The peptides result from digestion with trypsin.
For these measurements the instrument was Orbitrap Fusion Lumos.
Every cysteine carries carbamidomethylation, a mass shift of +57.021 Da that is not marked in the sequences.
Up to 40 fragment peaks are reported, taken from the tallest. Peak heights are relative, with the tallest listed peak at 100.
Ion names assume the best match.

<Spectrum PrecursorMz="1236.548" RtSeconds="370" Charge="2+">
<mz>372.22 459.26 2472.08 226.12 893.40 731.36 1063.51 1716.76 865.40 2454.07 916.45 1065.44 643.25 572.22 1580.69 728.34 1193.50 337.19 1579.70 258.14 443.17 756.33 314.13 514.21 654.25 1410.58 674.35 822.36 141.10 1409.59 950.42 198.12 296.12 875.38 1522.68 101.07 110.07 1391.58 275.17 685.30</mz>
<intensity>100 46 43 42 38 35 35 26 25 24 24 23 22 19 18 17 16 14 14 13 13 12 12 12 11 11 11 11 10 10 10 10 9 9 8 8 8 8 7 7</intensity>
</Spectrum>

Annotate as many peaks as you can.
y2 +QK (275.17), y3 +P (372.22), y4 +S (459.26), y6 +SQ (674.35), y7 +G (731.36), y9 +GQ (916.45), y10 +F (1063.51), y14 (1522.68), y15 +G (1579.70), y16 +H (1716.76), b5 (514.21), b6 +E (643.25), b7 +L (756.33), b8 +H (893.40), b9 +G (950.42), b10 +D (1065.44), b11 +Q (1193.50), b13 +TD (1409.59), y2-17 (258.14), b8-18 (875.38), b13-18 (1391.58), a2 (141.10), a7 (728.34), a8 (865.40), precursor (2472.08), int. PQ-28 (198.12), int. PQ (226.12), int. PSE-18 (296.12), int. PSE (314.13), int. PSEEE (572.22), imm Q (101.07), imm H (110.07), y15 iso1 (1580.69)

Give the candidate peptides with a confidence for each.
1. APSEEELHGDQTDFGQGSQSPQK (99%)

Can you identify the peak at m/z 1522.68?
The m/z 1522.68 peak is y14, meaning the last 14 residues (DQTDFGQGSQSPQK), charge 1+.

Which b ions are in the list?
b5, b6, b7, b8, b9, b10, b11 and b13.

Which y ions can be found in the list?
y2, y3, y4, y6, y7, y9, y10, y14, y15 and y16.